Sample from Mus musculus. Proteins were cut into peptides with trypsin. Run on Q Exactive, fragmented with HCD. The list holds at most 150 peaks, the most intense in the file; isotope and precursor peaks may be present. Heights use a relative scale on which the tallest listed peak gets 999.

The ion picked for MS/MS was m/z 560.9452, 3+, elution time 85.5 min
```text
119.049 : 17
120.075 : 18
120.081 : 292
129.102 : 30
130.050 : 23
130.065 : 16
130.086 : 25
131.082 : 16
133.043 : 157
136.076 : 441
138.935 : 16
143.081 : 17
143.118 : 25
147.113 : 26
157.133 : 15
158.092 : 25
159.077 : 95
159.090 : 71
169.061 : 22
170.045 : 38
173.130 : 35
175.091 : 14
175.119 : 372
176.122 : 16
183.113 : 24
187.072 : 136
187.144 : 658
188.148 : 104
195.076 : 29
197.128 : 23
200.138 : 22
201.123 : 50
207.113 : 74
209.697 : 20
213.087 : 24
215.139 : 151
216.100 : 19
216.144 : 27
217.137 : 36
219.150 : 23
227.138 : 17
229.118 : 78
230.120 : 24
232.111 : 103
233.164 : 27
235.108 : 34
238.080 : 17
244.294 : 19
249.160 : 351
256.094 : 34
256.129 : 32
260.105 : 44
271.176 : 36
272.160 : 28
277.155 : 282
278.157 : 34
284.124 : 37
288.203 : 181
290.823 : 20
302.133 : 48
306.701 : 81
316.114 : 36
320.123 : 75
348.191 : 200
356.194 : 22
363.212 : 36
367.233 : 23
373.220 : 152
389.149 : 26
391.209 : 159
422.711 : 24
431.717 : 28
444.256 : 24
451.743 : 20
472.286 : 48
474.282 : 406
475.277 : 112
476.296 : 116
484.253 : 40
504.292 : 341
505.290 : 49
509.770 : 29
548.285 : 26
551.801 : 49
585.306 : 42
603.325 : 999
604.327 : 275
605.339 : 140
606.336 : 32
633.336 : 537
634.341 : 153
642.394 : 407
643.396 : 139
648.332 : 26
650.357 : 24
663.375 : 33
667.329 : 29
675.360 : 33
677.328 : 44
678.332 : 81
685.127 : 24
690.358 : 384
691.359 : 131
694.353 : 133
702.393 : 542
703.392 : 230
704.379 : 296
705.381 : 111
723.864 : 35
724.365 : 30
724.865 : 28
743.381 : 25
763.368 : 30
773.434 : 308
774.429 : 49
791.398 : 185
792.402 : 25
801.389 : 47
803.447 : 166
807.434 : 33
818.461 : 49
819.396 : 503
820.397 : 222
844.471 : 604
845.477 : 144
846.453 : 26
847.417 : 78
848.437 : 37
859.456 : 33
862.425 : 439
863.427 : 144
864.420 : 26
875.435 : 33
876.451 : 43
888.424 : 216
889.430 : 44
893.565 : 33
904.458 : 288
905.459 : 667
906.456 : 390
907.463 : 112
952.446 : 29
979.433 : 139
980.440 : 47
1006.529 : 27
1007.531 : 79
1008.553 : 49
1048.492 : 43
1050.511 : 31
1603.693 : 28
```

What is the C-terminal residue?
Arginine, written R.

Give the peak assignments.
133.04 -> imm(C(cam)), 136.08 -> imm(Y), 158.09 -> y1-NH3, 159.08 -> internal EG-CO, 159.09 -> imm(W), 169.06 -> internal EG-H2O, 175.12 -> y1, 176.12 -> y1 13C, 187.07 -> internal EG, 201.12 -> internal VE-CO, 207.11 -> internal AY-CO, 229.12 -> internal VE, 230.12 -> internal VE 13C, 232.11 -> internal C(+57.02)V-CO, 235.11 -> internal AY, 249.16 -> internal YL-CO, 260.11 -> internal C(+57.02)V, 271.18 -> y2-NH3, 277.16 -> internal YL, 278.16 -> internal YL 13C, 288.20 -> y2, 316.11 -> internal EGE, 348.19 -> internal AYL, 363.21 -> a3, 389.15 -> internal EC(+57.02)V, 391.21 -> b3, 422.71 -> y6-H2O++, 431.72 -> y6++, 474.28 -> y3, 476.30 -> a4, 504.29 -> b4, 603.33 -> y4, 604.33 -> y4 13C, 605.34 -> a5, 633.34 -> b5, 634.34 -> b5 13C, 690.36 -> b6, 691.36 -> b6 13C, 702.39 -> y5, 703.39 -> y5 13C, 801.39 -> b7-H2O, 819.40 -> b7, 820.40 -> b7 13C, 862.43 -> y6, 863.43 -> y6 13C, 979.43 -> b8, 980.44 -> b8 13C, 1048.49 -> y8

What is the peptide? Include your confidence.
RAYLEGEC(+57.02)VEWLR - 99%